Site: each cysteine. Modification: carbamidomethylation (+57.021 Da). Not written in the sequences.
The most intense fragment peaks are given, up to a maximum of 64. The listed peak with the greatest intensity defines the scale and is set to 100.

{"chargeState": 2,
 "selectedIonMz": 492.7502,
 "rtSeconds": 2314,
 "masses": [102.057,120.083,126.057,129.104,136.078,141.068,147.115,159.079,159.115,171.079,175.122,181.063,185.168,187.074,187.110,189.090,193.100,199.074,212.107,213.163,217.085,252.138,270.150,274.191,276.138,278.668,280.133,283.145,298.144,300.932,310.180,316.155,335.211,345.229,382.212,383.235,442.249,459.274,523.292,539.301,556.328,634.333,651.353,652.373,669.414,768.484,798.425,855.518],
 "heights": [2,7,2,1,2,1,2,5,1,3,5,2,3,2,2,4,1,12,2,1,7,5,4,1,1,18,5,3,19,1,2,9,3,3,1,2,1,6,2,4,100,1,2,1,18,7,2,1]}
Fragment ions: y1 at 147.115; y2 at 310.180; y4 at 523.292; y5 at 651.353; y6 at 798.425; b2 at 187.074; y1-H2O at 129.104; y5-NH3 at 634.333; a2 at 159.079; imm. F at 120.083; imm. Y at 136.078
Peptide call: DAFQNVYK (probable)
Modifications: none
Monoisotopic mass: 983.4712 Da
Precursor error: +14.8 ppm
Bond coverage: 5 of 7
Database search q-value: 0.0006
Source protein: Oligopeptidase F (pepF, A0A1D2KUE0)
Protein positions: 216-223
Organism: Brochothrix thermosphacta
Probably co-isolated: ESVLPNAVR [z=2] - y1 at 175.122; b2 at 217.085; y2 at 274.191; b3 at 316.155; y3 at 345.229; y4 at 459.274; y5 at 556.328; y6 at 669.414; y7 at 768.484; y8 at 855.518

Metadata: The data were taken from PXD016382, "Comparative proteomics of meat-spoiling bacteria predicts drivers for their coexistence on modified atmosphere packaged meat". Conditions of this sample: material: bacterial cells; medium: meat simulation medium; time: exponential growth phase. Protease for the digest: trypsin. The instrument in this experiment was Q Exactive HF-X; ions were fragmented by HCD.